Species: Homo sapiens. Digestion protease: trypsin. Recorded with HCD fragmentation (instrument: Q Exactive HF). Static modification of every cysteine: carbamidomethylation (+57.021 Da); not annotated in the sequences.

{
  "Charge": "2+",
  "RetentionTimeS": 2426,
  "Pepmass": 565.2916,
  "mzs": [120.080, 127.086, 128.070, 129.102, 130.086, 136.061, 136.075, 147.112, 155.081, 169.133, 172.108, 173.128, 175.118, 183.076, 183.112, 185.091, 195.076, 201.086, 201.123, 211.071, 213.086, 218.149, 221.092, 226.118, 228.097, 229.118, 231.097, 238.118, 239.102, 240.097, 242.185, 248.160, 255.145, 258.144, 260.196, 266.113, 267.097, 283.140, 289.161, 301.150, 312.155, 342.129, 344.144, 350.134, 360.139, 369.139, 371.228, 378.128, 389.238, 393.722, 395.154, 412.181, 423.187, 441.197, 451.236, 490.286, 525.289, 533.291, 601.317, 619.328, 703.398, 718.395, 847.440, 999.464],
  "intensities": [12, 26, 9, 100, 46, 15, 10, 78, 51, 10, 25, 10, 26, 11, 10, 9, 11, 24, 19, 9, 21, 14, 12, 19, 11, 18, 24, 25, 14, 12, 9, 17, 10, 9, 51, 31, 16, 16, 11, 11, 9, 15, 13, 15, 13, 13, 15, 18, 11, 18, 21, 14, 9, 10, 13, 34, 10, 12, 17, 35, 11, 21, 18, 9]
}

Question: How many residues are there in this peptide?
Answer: Its length is 9 residues.

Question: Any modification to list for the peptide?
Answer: Yes. Modification entry: an acetaldehyde adduct on the N-terminus.

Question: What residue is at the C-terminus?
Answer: Lysine, written K.

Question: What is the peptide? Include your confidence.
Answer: [+26.0157]-QQEVETELK
Probability: 90%
Lower-ranked matches: n/a

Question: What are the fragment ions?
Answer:
147.112	y_1
260.196	y_2
389.238	y_3
490.286	y_4
619.328	y_5
718.395	y_6
847.440	y_7
155.081	b_1
283.140	b_2
412.181	b_3
129.102	y_1-H2O
130.086	y_1-NH3
242.185	y_2-H2O
371.228	y_3-H2O
601.317	y_5-H2O
266.113	b_2-NH3
395.154	b_3-NH3
127.086	a_1
255.145	a_2
201.123	int(EV-CO)
213.086	int(ET-H2O)
229.118	int(EV)
231.097	int(ET)
342.129	int(ETE-H2O)
360.139	int(ETE)

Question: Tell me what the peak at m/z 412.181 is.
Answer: m/z 412.181 is assigned as b_3, that is, the first 3 residues (QQE), charge 1+.

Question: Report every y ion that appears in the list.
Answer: y1, y2, y3, y4, y5, y6 and y7.